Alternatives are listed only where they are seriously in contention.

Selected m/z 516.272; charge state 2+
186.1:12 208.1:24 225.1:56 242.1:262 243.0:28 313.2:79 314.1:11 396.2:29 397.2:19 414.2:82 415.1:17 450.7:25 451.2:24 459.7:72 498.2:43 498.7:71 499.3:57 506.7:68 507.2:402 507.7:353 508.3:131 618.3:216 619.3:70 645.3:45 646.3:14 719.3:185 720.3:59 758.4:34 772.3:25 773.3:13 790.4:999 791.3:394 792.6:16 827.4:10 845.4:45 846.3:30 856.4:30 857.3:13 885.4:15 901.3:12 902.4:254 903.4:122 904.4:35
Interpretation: LQATPASSEK
Confidence: 99%
Modified residues: none; Elemental formula: C43H74N12O17; Theoretical neutral mass: 1030.5295 Da; Matched intensity: 66%; Bond coverage: 5 of 9; Neutral mass: 1030.529 Da
Annotated peaks: 618.3 is y6; 719.3 is y7; 790.4 is y8; 459.7 is y9++; 242.1 is b2; 313.2 is b3; 414.2 is b4; 885.4 is b9; 772.3 is y8-H2O; 450.7 is y9-H2O++; 225.1 is b2-NH3; 396.2 is b4-H2O; 507.2 is precursor-H2O++; 415.1 is b4 M+1; 619.3 is y6 M+1; 720.3 is y7 M+1; 791.3 is y8 M+1

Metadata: Species of origin: Saccharomyces cerevisiae. Experimental condition: material: Rad3-protein A immunoprecipitate (TFIIH) from whole-cell extract; medium: CSM minus leucine; extract: IgG pull-down, TEV elution, trypsin digest. Protease used: trypsin. Instrument of acquisition: Orbitrap Eclipse. Expect fragment mass errors of up to 0.5 m/z.